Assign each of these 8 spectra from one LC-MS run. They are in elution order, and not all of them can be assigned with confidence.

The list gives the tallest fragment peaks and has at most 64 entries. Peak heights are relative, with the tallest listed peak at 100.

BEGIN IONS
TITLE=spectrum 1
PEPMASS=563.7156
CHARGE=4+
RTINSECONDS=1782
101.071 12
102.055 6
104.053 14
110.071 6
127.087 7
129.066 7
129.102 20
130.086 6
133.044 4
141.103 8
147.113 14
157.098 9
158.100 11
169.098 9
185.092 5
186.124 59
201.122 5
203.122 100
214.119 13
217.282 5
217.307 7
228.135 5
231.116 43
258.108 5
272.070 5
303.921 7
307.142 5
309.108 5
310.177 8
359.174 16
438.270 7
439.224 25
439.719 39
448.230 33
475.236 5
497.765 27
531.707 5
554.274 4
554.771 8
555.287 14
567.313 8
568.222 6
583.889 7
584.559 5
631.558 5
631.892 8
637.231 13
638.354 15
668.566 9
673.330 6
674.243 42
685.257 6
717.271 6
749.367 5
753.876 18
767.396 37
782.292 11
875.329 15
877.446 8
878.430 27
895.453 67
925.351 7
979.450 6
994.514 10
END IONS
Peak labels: 147.113 = y1; 307.142 = y2; 568.222 = y4; 925.351 = y7; 531.707 = y8^2; 685.257 = y10^2; 782.292 = y12^2; 875.329 = y14^2; 583.889 = y14^3; 637.231 = y15^3; 214.119 = b2; 129.102 = y1-18; 130.086 = y1-17; 186.124 = a2; 101.071 = imm(Q); 102.055 = imm(E); 110.071 = imm(H); 133.044 = imm(C(cam))
Peptide: NVEC[Carbamidomethyl]GEGHFC[Carbamidomethyl]HDNQTC[Carbamidomethyl]C[Carbamidomethyl]K 99%
Mass error: +1.5 ppm; Share of listed intensity explained: 23%

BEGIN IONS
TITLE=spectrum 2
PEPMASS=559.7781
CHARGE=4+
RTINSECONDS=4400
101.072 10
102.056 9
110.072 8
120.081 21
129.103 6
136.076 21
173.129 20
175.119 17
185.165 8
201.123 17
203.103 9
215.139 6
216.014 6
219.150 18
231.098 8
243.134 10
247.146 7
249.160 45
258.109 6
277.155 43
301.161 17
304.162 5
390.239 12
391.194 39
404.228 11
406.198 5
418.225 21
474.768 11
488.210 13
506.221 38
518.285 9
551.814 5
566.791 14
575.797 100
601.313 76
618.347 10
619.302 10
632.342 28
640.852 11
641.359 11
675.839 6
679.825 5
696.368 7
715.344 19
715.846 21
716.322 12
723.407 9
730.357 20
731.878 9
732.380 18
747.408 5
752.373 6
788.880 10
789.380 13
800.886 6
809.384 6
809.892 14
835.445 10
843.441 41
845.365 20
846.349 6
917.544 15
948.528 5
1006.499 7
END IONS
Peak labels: 175.119 = y1; 304.162 = y2; 391.194 = y3; 506.221 = y4; 619.302 = y5; 716.322 = y6; 845.365 = y7; 641.359 = b5; 835.445 = b7; 418.225 = b7^2; 948.528 = b8; 474.768 = b8^2; 518.285 = b9^2; 575.797 = b10^2; 632.342 = b11^2; 696.368 = b12^2; 488.210 = y4-18; 566.791 = b10-18^2; 752.373 = b13-17^2; 800.886 = b14-17^2; 101.072 = imm(Q); 102.056 = imm(E); 110.072 = imm(H)
Peptide: IRELEGHISDLQED[Dehydrated]LDSER 80%; or IRELEGHISDLQE[Dehydrated]DLDSER 5%

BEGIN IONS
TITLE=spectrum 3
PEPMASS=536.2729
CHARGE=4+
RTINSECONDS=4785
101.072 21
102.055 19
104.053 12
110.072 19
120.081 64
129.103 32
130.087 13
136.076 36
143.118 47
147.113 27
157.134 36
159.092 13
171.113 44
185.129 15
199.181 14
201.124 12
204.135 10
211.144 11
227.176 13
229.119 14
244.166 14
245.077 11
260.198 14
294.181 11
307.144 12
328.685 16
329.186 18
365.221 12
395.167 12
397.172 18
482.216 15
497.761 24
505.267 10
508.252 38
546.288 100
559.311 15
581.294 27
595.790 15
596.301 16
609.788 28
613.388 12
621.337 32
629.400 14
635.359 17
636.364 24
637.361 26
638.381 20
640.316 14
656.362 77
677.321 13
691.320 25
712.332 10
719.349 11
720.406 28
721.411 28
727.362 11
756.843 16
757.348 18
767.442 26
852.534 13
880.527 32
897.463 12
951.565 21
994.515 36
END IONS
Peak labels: 147.113 = y1; 204.135 = y2; 629.400 = y6; 609.788 = b10^2; 691.320 = b11^2; 756.843 = b12^2; 129.103 = y1-18; 130.087 = y1-17; 101.072 = imm(Q); 102.055 = imm(E); 104.053 = imm(M); 120.081 = imm(F); 136.076 = imm(Y); 757.348 = b12^2 iso1
Peptide: RC[Carbamidomethyl]VRDPETGFYMLQLAGK as its M+1 isotope 85%
Share of listed intensity explained: 23%

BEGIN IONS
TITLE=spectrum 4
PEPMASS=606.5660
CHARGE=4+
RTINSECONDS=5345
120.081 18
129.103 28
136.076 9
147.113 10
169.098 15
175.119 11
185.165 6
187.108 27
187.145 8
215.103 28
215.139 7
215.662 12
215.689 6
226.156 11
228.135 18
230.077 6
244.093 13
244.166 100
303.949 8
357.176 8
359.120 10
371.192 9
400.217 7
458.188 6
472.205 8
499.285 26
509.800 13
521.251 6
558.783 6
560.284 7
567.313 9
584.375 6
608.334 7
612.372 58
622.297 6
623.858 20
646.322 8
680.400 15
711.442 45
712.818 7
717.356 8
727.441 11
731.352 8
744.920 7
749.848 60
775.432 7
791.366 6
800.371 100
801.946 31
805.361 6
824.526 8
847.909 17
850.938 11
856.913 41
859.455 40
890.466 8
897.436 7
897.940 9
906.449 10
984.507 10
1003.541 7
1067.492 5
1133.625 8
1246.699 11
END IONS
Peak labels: 175.119 = y1; 521.251 = y4; 622.297 = y5; 1067.492 = y10; 749.848 = y13^2; 800.371 = y14^2; 856.913 = y15^2; 906.449 = y16^2; 400.217 = b4; 499.285 = b5; 612.372 = b6; 711.442 = b7; 824.526 = b8; 712.818 = y12-17^2; 791.366 = y14-18^2; 847.909 = y15-18^2; 897.436 = y16-18^2; 897.940 = y16-17^2; 169.098 = b2-17; 584.375 = a6; 187.108 = internal DV-28; 187.145 = internal LT-28; 215.103 = internal DV; 215.139 = internal LT; 371.192 = internal GDVV; 120.081 = imm(F)
Peptide: KGDVVIVLTGW[Dioxidation]RPGSGFTNTMR 35%

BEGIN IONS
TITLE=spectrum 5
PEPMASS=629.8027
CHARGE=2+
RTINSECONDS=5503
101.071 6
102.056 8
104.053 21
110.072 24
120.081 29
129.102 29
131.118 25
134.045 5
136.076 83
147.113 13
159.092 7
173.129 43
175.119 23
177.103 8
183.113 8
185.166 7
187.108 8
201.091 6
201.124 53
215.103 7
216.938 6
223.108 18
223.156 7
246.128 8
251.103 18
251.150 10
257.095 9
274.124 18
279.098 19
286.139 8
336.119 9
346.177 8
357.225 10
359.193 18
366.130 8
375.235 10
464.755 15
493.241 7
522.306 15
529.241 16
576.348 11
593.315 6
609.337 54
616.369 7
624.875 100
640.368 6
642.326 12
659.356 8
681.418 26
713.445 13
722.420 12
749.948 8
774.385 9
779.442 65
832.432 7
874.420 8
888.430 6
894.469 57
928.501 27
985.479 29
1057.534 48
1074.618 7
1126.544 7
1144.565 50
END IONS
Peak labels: 147.113 = y1; 659.356 = y5; 774.385 = y6; 888.430 = y7; 985.479 = y8; 493.241 = y8^2; 274.124 = b2; 129.102 = y1-18; 642.326 = y5-17; 246.128 = a2; 120.081 = imm(F)
Peptide: IC[Carbamidomethyl]PNN[Deamidated]FFAFK 75%

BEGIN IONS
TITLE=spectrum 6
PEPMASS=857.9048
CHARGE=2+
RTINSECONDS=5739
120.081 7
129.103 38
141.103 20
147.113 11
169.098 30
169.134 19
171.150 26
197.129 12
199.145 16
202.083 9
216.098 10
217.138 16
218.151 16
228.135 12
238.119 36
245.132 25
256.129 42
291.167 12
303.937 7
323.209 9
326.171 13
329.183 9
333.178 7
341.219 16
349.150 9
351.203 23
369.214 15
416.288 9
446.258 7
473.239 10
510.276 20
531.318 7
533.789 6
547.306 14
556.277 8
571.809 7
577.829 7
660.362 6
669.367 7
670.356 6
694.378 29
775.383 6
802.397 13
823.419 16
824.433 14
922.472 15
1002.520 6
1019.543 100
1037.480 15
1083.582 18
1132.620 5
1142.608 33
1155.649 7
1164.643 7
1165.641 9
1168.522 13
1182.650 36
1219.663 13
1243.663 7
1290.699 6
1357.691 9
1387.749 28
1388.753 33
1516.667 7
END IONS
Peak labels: 147.113 = y1; 416.288 = y4; 531.318 = y5; 660.362 = y6; 775.383 = y7; 1037.480 = y9; 1168.522 = y10; 1516.667 = y13; 199.145 = b2; 129.103 = y1-18; 171.150 = a2; 120.081 = imm(F)
Peptide: VVSNFMDFDEN[Deamidated]GVLK 90%
Mass error: +1.8 ppm; Share of listed intensity explained: 16%

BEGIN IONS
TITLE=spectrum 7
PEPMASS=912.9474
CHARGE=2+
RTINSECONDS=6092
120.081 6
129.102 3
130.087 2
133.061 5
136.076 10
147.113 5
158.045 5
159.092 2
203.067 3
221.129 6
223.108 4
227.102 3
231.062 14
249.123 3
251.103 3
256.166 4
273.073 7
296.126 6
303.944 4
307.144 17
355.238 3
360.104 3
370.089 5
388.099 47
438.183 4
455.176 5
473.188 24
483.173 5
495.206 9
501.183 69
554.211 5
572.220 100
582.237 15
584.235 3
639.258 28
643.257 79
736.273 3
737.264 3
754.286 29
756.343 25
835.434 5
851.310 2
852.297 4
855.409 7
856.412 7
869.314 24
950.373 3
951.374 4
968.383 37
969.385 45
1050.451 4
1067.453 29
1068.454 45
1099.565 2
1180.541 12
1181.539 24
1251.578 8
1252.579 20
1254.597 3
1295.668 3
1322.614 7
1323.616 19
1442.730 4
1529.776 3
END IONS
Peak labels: 133.061 = y1; 296.126 = y2; 249.123 = b2; 835.434 = b7; 1295.668 = b11; 1442.730 = b12; 1529.776 = b13; 221.129 = a2; 120.081 = imm(F); 136.076 = imm(Y)
Peptide: TFTDLTRPYSIFSYN 35%

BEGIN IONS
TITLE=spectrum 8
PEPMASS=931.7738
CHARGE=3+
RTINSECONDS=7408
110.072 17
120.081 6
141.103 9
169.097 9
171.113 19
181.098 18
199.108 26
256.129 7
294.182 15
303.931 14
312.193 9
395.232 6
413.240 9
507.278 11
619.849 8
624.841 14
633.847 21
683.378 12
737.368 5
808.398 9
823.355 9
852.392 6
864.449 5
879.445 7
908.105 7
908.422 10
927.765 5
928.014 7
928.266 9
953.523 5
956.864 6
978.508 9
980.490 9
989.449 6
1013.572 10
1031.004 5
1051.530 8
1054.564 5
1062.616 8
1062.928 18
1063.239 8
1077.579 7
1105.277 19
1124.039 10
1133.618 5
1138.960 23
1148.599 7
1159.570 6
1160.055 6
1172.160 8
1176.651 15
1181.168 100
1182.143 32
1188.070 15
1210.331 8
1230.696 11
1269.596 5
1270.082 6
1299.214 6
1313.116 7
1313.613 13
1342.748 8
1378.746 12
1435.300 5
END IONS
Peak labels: 864.449 = y7; 978.508 = y8; 1077.579 = y9; 1148.599 = y10; 1031.004 = y18^2; 1124.039 = y20^2; 1159.570 = y21^2; 1188.070 = y22^2; 1269.596 = y23^2; 1313.116 = y24^2; 169.097 = b2; 256.129 = b3; 141.103 = a2; 120.081 = imm(F); 1313.613 = y24^2 iso1
Peptide: APSYGAGELLDFSLADAVNQEFLATR plus a calcium ion in place of two protons (+37.947 Da), site not determined 40%

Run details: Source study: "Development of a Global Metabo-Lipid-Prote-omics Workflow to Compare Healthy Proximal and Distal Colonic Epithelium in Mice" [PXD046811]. organism=Mus musculus. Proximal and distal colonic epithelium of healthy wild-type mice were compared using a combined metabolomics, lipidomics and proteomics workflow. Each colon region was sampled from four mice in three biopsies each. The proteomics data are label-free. Sample conditions: genotype: wild type; health: healthy. The sample was digested using trypsin. MS/MS on Q Exactive HF-X, fragmentation by HCD.